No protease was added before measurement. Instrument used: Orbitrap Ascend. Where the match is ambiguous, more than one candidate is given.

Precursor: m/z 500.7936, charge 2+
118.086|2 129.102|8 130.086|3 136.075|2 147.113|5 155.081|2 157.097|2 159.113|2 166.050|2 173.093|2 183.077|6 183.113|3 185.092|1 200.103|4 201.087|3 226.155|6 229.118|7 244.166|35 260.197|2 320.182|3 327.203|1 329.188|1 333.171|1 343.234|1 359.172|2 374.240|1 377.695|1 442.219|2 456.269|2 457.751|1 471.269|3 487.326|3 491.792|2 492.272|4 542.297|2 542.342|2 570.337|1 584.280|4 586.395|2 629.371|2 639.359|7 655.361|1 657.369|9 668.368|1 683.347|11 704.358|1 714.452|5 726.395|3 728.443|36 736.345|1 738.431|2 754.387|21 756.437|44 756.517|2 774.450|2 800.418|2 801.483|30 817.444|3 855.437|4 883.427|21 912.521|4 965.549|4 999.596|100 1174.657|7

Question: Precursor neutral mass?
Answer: 999.573 Da, i.e. (m/z − 1.00728) × 2.

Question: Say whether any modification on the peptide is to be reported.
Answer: None.

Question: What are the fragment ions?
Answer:
147.113	y1 +K
260.197	y2 +L
487.326	y4 +QV
244.166	y4(2+)
586.395	y5 +V
714.452	y6 +Q
801.483	y7 +S
200.103	b2 +AQ
129.102	y1-H2O
130.086	y1-NH3
912.521	y8-NH3
456.269	y8-H2O(2+)
183.077	b2-NH3
491.792	prec-H2O(2+)
327.203	VQV internal

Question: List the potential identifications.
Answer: AQSQVQVLK
Match confidence: very high

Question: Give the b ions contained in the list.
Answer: b2.

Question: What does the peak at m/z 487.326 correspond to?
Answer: The signal at m/z 487.326 is annotated y4: the last 4 residues (QVLK), charge 1+.